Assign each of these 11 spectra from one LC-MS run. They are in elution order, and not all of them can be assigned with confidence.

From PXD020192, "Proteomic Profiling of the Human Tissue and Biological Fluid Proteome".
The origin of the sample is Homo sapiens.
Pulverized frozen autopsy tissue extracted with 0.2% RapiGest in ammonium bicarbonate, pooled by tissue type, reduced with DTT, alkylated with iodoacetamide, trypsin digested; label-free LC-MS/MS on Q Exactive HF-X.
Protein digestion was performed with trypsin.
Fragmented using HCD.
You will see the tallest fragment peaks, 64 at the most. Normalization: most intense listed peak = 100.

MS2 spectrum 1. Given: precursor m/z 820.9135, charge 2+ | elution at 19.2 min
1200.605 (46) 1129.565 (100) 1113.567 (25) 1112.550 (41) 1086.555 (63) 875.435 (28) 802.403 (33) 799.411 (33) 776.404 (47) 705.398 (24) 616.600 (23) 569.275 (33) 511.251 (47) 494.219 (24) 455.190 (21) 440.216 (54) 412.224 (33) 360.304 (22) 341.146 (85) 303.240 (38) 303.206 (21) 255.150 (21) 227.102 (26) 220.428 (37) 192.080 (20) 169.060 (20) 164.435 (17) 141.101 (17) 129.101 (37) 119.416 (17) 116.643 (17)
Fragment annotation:
- y11, 875.435
- b2, 227.102
- b3, 341.146
- b4, 440.216
- b5, 511.251
- b5-17, 494.219
Interpretation: PENVAPRSGATAGAAGGR picked at isotope +2 (moderate, 80%)

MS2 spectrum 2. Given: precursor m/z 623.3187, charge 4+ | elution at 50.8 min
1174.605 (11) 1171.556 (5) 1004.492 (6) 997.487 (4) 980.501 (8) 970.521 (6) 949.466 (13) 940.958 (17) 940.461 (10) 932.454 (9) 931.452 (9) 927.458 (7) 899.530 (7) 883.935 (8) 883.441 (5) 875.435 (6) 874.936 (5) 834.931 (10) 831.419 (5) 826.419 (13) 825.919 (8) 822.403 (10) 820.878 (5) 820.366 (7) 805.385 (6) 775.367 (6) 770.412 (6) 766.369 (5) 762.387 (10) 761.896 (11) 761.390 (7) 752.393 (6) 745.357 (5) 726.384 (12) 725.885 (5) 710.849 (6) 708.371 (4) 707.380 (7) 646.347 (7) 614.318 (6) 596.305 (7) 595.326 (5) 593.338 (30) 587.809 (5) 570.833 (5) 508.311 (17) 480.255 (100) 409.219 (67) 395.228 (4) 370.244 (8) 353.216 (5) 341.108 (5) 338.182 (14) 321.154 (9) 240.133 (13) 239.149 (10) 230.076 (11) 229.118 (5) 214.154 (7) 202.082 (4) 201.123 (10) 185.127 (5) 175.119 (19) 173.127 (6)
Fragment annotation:
- y1, 175.119
- y2, 338.182
- y3, 409.219
- y4, 480.255
- y5, 593.338
- y6, 708.371
- y7, 822.403
- y15(2+), 874.936
- b3, 370.244
- b13(2+), 770.412
- b14(2+), 834.931
- b16(2+), 949.466
- y2-17, 321.154
- y7-17, 805.385
- y9-18, 1004.492
- b2-18, 239.149
- b2-17, 240.133
- b3-17, 353.216
- b5-18, 595.326
- b5-17, 596.305
- b12-18(2+), 725.885
- b12-17(2+), 726.384
- b13-17(2+), 761.896
- b14-18(2+), 825.919
- b14-17(2+), 826.419
- b15-17(2+), 883.441
- b16-18(2+), 940.461
- b16-17(2+), 940.958
- b17-17(2+), 997.487
- internal LA, 185.127
- internal N(+0.98)L-28, 201.123
- internal NN(+0.98)-28, 202.082
- internal N(+0.98)L, 229.118
- internal NN(+0.98), 230.076
- y15(2+) isotope, 875.435
- b15-17(2+) isotope, 883.935
Interpretation: QKLQDETNLRLEAENN(+0.98)LAAYR (weak, 55%); QKLQDETNLRLEAEN(+0.98)NLAAYR (weak, 40%)
The doubt is over which residue is modified.

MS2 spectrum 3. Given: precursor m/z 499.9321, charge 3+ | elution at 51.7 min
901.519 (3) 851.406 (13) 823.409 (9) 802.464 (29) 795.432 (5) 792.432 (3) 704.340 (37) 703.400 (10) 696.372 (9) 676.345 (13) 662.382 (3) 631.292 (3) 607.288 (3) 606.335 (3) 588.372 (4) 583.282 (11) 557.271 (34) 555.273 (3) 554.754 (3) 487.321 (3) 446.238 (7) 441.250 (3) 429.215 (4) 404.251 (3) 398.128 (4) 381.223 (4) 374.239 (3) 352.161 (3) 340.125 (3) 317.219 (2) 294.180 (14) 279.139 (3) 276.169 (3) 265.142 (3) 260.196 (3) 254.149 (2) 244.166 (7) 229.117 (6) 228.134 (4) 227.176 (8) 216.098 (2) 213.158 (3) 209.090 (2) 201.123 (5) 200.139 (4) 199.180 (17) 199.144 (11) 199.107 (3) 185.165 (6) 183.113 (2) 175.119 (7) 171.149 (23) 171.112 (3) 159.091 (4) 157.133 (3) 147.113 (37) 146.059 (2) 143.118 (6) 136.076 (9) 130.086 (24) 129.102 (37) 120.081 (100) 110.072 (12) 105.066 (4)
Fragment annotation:
- y1, 147.113
- y2, 244.166
- y3, 381.223
- y5, 583.282
- y6, 696.372
- y7, 795.432
- b2, 227.176
- y1-18, 129.102
- y1-17, 130.086
- a2, 199.180
- internal SDH, 340.125
- immonium H, 110.072
Interpretation: LLLDSC(+57.02)VISDHPK picked at isotope +1 (very strong, 99%)

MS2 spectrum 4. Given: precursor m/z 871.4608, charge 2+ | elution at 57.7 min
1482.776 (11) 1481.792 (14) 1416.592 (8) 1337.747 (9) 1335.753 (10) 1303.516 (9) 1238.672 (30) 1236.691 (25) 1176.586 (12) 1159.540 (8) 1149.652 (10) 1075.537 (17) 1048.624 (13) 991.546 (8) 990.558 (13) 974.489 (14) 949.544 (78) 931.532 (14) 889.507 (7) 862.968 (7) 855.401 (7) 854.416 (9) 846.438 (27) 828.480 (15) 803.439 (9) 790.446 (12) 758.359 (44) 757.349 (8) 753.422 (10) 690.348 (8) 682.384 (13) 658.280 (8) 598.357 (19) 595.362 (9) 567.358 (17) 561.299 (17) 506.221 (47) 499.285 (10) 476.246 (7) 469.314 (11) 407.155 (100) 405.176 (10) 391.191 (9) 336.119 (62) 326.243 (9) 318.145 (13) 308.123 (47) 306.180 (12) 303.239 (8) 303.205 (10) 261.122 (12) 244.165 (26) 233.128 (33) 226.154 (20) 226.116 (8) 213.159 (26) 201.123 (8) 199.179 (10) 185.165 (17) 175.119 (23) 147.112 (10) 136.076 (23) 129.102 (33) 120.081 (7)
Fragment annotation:
- y1, 147.112
- y2, 244.165
- y4, 469.314
- y7, 790.446
- y8, 889.507
- y9, 990.558
- y11, 1238.672
- y12, 1337.747
- y14, 1481.792
- b2, 261.122
- b3, 318.145
- b4, 405.176
- y1-18, 129.102
- y2-18, 226.154
- a2, 233.128
- immonium F, 120.081
- immonium Y, 136.076
Interpretation: PYGSVTFTVYGTPKPK (very strong, 99%)

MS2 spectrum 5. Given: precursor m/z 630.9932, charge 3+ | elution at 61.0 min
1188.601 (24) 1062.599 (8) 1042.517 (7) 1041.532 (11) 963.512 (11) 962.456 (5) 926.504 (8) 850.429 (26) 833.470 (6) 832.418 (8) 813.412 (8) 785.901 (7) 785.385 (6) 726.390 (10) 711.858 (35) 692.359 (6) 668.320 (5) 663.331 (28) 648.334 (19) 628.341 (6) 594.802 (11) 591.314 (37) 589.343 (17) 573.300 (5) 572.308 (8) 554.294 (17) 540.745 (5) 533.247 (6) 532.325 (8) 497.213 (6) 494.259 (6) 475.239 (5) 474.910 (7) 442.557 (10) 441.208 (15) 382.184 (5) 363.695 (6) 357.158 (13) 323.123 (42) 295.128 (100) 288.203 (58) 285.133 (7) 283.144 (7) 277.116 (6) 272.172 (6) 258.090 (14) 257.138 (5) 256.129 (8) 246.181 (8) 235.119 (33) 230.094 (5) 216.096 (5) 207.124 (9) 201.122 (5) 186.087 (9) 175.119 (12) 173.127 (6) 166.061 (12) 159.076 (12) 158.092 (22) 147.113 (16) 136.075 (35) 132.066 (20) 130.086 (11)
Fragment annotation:
- y1, 147.113
- y4, 494.259
- y5, 591.314
- y6, 692.359
- y8, 850.429
- y9, 963.512
- b2, 186.087
- b6, 572.308
- b10, 1041.532
- y1-17, 130.086
- y5-18, 573.300
- y8-18, 832.418
- b5-18, 441.208
- b6-18, 554.294
- a2, 158.092
- internal PC(+57.02)V, 357.158
- immonium Y, 136.075
Interpretation: (+57.02)-GATATLPC(+57.02)VLGTTPPSYK (weak, 60%)

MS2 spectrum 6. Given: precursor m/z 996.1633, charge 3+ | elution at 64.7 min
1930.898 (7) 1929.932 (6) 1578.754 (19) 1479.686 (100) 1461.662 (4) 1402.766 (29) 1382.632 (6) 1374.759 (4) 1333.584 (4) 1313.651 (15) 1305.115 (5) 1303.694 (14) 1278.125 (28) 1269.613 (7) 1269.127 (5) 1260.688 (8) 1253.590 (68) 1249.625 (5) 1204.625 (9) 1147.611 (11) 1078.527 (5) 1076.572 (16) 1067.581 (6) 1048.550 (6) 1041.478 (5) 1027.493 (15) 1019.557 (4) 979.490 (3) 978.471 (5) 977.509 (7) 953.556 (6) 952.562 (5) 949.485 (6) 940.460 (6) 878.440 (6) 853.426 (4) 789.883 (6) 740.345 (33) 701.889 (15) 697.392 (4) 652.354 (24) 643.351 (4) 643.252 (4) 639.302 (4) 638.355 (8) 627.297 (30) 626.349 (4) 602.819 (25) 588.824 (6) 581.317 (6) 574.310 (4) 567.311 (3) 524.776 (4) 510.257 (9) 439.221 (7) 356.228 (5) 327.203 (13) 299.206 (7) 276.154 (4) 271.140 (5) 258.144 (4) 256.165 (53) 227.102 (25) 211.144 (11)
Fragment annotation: no ion series assigned
Interpretation: no peptide assigned

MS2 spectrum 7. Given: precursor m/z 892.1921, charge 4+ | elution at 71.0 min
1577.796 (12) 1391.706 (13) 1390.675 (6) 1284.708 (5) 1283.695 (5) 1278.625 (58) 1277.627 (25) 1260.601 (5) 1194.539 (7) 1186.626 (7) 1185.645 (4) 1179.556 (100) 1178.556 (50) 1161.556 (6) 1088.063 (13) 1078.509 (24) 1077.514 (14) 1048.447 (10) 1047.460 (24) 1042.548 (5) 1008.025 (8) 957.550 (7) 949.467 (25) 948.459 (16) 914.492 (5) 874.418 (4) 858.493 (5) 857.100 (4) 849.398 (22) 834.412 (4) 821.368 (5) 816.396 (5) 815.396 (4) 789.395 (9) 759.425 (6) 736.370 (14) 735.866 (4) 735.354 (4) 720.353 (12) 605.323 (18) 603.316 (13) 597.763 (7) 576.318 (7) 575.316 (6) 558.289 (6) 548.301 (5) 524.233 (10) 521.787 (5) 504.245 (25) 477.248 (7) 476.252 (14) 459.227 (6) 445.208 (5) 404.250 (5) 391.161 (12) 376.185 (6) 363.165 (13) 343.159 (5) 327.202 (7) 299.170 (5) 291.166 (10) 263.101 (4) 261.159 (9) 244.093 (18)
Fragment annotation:
- y7, 821.368
- y9, 1047.460
- y9(2+), 524.233
- y10, 1194.539
- y10(2+), 597.763
- y12, 1390.675
- b8, 914.492
- b9, 1042.548
- b9(2+), 521.787
- b12, 1283.695
- b21(2+), 1088.063
- y4-18, 459.227
- b12 isotope, 1284.708
Interpretation: GIYLRDPVQVAAPSDHGVGIEPVFPENTENSEK picked at isotope +1 (very weak, 35%); GIYLRDPVQ(+0.98)VAAPSDHGVGIEPVFPENTENSEK (very weak, 15%)
Either deamidation, or the instrument picked a heavier isotope.

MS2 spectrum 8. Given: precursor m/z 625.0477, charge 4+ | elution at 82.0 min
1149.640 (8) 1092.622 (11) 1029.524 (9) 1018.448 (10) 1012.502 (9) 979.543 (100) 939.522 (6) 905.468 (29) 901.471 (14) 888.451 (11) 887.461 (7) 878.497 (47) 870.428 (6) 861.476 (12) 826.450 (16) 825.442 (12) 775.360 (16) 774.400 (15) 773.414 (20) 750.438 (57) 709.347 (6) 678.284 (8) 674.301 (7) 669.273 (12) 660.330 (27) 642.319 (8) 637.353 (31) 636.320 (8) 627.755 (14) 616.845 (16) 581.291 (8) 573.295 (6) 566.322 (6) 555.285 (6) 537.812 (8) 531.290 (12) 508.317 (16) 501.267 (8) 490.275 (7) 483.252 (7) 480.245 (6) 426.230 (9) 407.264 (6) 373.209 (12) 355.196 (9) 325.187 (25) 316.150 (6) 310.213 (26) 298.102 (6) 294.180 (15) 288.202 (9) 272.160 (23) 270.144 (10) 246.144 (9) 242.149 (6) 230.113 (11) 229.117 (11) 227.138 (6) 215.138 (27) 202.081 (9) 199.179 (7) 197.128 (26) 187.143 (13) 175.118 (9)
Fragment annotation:
- y1, 175.118
- y2, 288.202
- y4, 531.290
- y5, 660.330
- y6, 773.414
- y7, 901.471
- y8, 1029.524
- b5, 674.301
- b10(2+), 627.755
- b11(2+), 678.284
- y5-18, 642.319
- y8-17, 1012.502
- b11-18(2+), 669.273
Interpretation: (+57.02)-HNHDLSSYQDTIQQLENELR (very weak, 35%); H(+57.02)NHDLSSYQDTIQQLENELR (very weak, 20%); HNH(+57.02)DLSSYQDTIQQLENELR (very weak, 20%)
The doubt is over which residue is modified.

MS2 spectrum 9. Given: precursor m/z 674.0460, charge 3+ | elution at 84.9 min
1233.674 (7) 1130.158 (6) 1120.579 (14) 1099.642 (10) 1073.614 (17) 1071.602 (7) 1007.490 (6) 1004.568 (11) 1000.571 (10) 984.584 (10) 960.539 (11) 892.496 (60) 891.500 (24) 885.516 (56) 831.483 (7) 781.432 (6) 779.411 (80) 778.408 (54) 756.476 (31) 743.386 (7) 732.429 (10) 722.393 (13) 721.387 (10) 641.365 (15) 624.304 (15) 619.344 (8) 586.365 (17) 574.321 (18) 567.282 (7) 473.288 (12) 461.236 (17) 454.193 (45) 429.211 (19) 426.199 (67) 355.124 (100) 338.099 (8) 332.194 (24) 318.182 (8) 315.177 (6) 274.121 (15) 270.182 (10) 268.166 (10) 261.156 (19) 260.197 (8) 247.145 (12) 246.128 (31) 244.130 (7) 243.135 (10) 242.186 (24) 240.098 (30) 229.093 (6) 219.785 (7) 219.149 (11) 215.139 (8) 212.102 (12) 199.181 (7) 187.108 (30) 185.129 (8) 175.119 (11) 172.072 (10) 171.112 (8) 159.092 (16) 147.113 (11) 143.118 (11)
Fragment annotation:
- y1, 175.119
- y4, 473.288
- y5, 586.365
- y7, 756.476
- y8, 885.516
- y9, 984.584
- y10, 1071.602
- b2, 270.182
- b5, 641.365
- b6-17, 721.387
- a2, 242.186
Interpretation: (+57.02)-VLKDQPPNSVEGLLNALR (weak, 60%)

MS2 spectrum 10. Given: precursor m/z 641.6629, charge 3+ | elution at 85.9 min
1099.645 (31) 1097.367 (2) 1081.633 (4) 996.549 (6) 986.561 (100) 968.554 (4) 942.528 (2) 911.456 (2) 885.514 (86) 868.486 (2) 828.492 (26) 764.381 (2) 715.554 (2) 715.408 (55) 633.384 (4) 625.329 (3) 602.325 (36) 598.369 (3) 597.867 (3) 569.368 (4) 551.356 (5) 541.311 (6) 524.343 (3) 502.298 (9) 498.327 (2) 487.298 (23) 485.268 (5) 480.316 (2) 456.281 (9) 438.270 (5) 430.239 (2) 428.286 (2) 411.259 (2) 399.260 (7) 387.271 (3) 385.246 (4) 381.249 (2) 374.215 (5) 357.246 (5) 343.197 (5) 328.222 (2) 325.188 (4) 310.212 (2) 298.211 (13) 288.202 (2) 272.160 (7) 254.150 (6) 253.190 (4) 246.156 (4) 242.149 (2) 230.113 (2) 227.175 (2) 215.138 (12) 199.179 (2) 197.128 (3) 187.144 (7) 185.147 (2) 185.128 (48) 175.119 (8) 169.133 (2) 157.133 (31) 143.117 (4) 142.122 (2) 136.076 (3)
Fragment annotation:
- y1, 175.119
- y2, 288.202
- y3, 387.271
- b2, 227.175
- b3, 328.222
- b9(2+), 485.268
- b3-18, 310.212
- b4-18, 411.259
- a2, 199.179
Interpretation: LLTTKEAPDGC(+57.02)PDHVLR picked at isotope +1 (very weak, 35%)

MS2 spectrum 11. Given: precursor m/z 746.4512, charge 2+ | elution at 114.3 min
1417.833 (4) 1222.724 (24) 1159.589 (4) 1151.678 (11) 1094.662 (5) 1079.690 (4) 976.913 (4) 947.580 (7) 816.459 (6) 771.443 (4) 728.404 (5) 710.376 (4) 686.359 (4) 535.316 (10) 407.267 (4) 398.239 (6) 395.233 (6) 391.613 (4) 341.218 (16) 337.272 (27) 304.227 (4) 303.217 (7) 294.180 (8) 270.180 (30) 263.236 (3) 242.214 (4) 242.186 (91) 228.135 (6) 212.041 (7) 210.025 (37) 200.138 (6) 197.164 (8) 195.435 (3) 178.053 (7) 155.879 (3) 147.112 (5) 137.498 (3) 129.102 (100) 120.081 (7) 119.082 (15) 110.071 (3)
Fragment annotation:
- y1, 147.112
- y2, 294.180
- y3, 407.267
- y8, 947.580
- y9, 1094.662
- y10, 1151.678
- y11, 1222.724
- b2, 270.180
- b3, 341.218
- b4, 398.239
- a1, 129.102
- a2, 242.186
- internal LN-28, 200.138
- internal LN, 228.135
- immonium F, 120.081
Interpretation: (+57.02)-VIAGFSLLNLLFK (moderate, 70%)